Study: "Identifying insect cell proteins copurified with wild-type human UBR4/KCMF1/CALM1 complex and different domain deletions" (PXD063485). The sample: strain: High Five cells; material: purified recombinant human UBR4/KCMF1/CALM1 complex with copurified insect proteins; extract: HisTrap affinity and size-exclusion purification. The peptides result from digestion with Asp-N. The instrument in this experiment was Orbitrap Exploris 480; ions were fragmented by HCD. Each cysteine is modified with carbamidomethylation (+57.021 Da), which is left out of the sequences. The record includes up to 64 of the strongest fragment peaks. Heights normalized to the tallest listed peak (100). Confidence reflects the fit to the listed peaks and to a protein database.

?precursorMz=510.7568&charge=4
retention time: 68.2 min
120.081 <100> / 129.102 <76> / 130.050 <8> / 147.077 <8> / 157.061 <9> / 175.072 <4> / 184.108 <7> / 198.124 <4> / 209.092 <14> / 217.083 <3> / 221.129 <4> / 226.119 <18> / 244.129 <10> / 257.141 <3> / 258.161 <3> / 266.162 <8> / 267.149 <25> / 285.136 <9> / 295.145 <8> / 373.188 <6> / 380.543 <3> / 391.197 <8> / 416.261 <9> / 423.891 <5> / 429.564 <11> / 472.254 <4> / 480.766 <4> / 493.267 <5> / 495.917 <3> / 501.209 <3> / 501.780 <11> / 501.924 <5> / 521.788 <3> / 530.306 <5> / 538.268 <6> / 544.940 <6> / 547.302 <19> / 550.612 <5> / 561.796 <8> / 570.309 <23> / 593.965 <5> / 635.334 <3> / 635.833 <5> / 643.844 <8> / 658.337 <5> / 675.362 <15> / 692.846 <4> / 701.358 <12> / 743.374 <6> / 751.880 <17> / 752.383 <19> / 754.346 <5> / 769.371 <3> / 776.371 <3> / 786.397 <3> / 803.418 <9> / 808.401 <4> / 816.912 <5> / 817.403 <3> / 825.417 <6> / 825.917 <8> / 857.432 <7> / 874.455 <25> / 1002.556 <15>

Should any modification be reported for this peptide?
No, none.

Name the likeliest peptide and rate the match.
DKFFTDFHKAQQMRLQ, probability 98%

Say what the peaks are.
147.077	y1
416.261	y3
547.302	y4
675.362	y5
803.418	y6
874.455	y7
1002.556	y8
501.780	y8²⁺
570.309	y9²⁺
380.543	y9³⁺
643.844	y10²⁺
429.564	y10³⁺
701.358	y11²⁺
751.880	y12²⁺
825.417	y13²⁺
550.612	y13³⁺
244.129	b2
391.197	b3
538.268	b4
754.346	b6
130.050	y1-NH3
658.337	y5-NH3
786.397	y6-NH3
857.432	y7-NH3
493.267	y8-NH3²⁺
561.796	y9-NH3²⁺
635.334	y10-NH3²⁺
692.846	y11-NH3²⁺
743.374	y12-NH3²⁺
816.912	y13-NH3²⁺
226.119	b2-H2O
373.188	b3-H2O
217.083	internal TD
257.141	internal FH-CO
266.162	internal HK
267.149	internal FF-CO
285.136	internal FH
295.145	internal FF
501.209	internal TDFH
120.081	immonium F
752.383	y12²⁺+i
825.917	y13²⁺+i

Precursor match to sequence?
The m/z calculates to 510.7585, so the error is -3.2 ppm.

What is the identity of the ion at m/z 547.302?
Ion: y4. m/z: 547.302. Corresponds to the last 4 residues (MRLQ), charge 1+.